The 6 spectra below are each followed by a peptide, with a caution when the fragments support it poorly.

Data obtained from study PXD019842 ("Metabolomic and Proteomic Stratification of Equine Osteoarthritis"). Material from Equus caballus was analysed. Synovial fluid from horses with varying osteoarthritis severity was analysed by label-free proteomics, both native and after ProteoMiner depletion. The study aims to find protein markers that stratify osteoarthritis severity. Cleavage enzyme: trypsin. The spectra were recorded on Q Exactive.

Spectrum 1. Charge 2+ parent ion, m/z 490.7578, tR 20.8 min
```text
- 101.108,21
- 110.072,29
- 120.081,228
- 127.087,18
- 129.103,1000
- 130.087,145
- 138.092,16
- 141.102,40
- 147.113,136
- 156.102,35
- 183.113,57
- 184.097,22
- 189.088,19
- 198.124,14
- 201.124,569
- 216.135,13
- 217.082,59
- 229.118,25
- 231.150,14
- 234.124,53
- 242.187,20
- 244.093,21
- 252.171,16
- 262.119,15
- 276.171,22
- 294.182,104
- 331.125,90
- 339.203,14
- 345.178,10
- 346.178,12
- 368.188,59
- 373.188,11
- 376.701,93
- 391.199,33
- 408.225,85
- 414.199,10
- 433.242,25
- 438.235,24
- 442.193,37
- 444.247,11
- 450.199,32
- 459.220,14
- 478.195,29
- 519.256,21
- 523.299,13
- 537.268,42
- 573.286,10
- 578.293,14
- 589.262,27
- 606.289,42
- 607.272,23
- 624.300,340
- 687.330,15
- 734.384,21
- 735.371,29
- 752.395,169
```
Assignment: DLKSENFK (very high, 99%)
Monoisotopic mass: 979.4975 Da
Backbone bonds with an ion: 7 of 7
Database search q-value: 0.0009
Order not shown by the fragments: none
Annotated peaks: 147.113 -> y1, 294.182 -> y2, 408.225 -> y3, 537.268 -> y4, 624.300 -> y5, 752.395 -> y6, 376.701 -> y6^2, 433.242 -> y7^2, 229.118 -> b2, 444.247 -> b4, 573.286 -> b5, 687.330 -> b6, 129.103 -> y1-18, 130.087 -> y1-17, 276.171 -> y2-18, 391.199 -> y3-17, 519.256 -> y4-18, 606.289 -> y5-18, 607.272 -> y5-17, 734.384 -> y6-18, 735.371 -> y6-17, 368.188 -> y6-17^2, 339.203 -> b3-18, 201.124 -> a2, 189.088 -> internal SE-28, 198.124 -> internal KS-18, 216.135 -> internal KS, 217.082 -> internal SE, 234.124 -> internal NF-28, 242.187 -> internal LK, 244.093 -> internal EN, 262.119 -> internal NF, 331.125 -> internal SEN, 345.178 -> internal KSE, 459.220 -> internal KSEN, 478.195 -> internal SENF, 101.108 -> immonium K, 120.081 -> immonium F

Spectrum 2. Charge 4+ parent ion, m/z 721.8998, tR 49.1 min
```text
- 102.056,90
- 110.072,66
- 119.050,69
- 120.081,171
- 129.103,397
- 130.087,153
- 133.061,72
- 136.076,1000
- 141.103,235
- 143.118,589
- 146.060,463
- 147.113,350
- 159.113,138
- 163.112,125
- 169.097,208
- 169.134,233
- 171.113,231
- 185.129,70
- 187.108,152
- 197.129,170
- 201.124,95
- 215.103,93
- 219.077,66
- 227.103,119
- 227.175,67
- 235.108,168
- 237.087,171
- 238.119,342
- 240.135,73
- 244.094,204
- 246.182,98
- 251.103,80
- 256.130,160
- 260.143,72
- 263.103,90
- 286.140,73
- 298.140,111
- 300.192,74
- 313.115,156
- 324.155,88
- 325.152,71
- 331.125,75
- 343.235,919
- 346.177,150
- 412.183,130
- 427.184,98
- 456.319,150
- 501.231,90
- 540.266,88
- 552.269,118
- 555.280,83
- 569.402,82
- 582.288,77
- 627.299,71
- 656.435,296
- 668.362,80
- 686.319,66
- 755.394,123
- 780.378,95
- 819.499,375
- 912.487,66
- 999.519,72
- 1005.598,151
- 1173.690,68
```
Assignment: AVDQSVLLMKPEAELSPASVYSLLPVK (high, 90%)
Monoisotopic mass: 2883.5667 Da
Backbone bonds with an ion: 12 of 26
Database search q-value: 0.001
Taxon: Equus caballus
Order not shown by the fragments: A1-V2, Q4-S5, V6-S16, P17-A18, S19-V20
Annotated peaks: 147.113 -> y1, 246.182 -> y2, 343.235 -> y3, 456.319 -> y4, 569.402 -> y5, 656.435 -> y6, 819.499 -> y7, 1005.598 -> y9, 1173.690 -> y11, 171.113 -> b2, 286.140 -> b3, 501.231 -> b5, 129.103 -> y1-18, 130.087 -> y1-17, 582.288 -> b6-18, 143.118 -> a2, 141.103 -> internal PA-28, 159.113 -> internal SV-28, 169.097 -> internal PA, 169.134 -> internal PV-28, 187.108 -> internal SV, 197.129 -> internal PV, 201.124 -> internal LS, 215.103 -> internal VD, 227.103 -> internal PE, 227.175 -> internal LL, 238.119 -> internal SPA-18, 244.094 -> internal DQ, 251.103 -> internal YS, 256.130 -> internal SPA, 260.143 -> internal MK, 298.140 -> internal PEA, 300.192 -> internal SVL, 313.115 -> internal DQS-18, 331.125 -> internal DQS, 427.184 -> internal PEAE, 540.266 -> internal PEAEL, 627.299 -> internal PEAELS, 102.056 -> immonium E, 136.076 -> immonium Y

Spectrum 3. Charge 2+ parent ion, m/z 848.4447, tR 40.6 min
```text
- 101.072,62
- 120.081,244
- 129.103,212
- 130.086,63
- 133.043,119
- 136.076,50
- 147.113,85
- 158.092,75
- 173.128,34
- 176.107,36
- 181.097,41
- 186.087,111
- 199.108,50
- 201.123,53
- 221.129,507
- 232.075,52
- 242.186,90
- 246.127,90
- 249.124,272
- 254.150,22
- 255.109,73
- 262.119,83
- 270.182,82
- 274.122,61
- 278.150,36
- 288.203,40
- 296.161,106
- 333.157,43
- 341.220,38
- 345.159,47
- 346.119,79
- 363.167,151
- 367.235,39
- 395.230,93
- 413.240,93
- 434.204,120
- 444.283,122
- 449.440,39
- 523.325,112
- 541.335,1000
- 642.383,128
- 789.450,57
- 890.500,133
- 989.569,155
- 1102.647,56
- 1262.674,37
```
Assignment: TFNAC(cam)IVTFTPPTVK (very high, 99%)
Monoisotopic mass: 1694.8702 Da
Backbone bonds with an ion: 11 of 14
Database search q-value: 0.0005
Taxon: Equus caballus
Order not shown by the fragments: T1-F2, P12-V14
Annotated peaks: 147.113 -> y1, 444.283 -> y4, 541.335 -> y5, 642.383 -> y6, 789.450 -> y7, 395.230 -> y7^2, 890.500 -> y8, 989.569 -> y9, 1102.647 -> y10, 1262.674 -> y11, 249.124 -> b2, 363.167 -> b3, 434.204 -> b4, 129.103 -> y1-18, 130.086 -> y1-17, 523.325 -> y5-18, 345.159 -> b3-18, 221.129 -> a2, 158.092 -> internal NA-28, 173.128 -> internal VT-28, 181.097 -> internal TP-18, 186.087 -> internal NA, 199.108 -> internal TP, 201.123 -> internal VT, 232.075 -> internal AC(cam), 246.127 -> internal C(cam)I-28, 262.119 -> internal FN, 274.122 -> internal C(cam)I, 278.150 -> internal TPP-18, 296.161 -> internal TPP, 333.157 -> internal FNA, 346.119 -> internal NAC(cam), 120.081 -> immonium F, 133.043 -> immonium C(cam)

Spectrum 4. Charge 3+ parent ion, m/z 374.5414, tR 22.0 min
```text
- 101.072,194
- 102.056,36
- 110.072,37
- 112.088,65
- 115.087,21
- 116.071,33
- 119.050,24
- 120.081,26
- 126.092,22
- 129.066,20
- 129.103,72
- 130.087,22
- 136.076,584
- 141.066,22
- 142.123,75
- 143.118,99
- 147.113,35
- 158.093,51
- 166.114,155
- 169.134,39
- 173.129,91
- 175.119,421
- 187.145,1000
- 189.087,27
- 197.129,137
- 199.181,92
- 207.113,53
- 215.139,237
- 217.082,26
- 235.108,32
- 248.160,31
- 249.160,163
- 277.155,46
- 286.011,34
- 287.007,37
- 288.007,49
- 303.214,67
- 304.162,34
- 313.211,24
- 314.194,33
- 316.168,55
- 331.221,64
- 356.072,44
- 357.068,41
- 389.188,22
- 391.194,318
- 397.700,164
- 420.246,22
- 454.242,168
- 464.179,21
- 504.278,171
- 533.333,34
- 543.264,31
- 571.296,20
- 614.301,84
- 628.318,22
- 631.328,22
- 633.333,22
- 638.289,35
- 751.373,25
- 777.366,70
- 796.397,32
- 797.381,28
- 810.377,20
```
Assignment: TLLTDSATTAK (very high, 98%)
Monoisotopic mass: 1120.5976 Da
Backbone bonds with an ion: 5 of 10
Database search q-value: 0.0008
Taxon: Equus caballus
Order not shown by the fragments: T1-L2, T4-S6, T8-A10
Annotated peaks: 147.113 -> y1, 420.246 -> y4, 397.700 -> y8^2, 454.242 -> y9^2, 215.139 -> b2, 631.328 -> b6, 129.103 -> y1-18, 130.087 -> y1-17, 777.366 -> y8-17, 389.188 -> y8-17^2, 197.129 -> b2-18, 187.145 -> a2

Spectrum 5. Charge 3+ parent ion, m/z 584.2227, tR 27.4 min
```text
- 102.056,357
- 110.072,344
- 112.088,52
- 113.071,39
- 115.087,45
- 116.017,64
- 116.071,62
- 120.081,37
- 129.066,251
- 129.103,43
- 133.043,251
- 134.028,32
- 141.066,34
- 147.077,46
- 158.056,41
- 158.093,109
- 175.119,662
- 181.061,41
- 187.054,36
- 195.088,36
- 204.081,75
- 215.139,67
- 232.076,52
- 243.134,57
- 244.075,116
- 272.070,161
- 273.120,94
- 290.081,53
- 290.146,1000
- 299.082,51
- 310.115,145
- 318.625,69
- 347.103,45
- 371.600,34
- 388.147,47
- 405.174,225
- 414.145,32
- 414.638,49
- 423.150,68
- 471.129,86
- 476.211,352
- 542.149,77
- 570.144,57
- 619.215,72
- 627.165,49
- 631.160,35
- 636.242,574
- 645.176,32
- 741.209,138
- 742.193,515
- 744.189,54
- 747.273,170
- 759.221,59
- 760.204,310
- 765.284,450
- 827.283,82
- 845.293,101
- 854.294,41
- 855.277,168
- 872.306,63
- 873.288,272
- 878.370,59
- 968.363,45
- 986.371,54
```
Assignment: not identified
A peptide near this m/z would explain some peaks: EC(cam)C(cam)HGDLLEC(cam)ADDR/3 at m/z 583.89, with 175.119 -> y1, 290.081 -> b2, 290.146 -> y2, 405.174 -> y3, 476.211 -> y4, 636.242 -> y5, 759.221 -> b6, 765.284 -> y6, 872.306 -> b7, 878.370 -> y7

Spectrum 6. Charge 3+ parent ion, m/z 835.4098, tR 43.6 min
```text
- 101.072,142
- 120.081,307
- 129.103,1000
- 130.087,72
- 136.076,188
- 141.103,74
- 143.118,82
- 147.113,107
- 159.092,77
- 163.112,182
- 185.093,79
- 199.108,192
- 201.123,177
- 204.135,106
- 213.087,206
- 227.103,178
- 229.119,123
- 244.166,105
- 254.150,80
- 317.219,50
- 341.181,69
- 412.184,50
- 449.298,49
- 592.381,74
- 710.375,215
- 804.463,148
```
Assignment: unidentified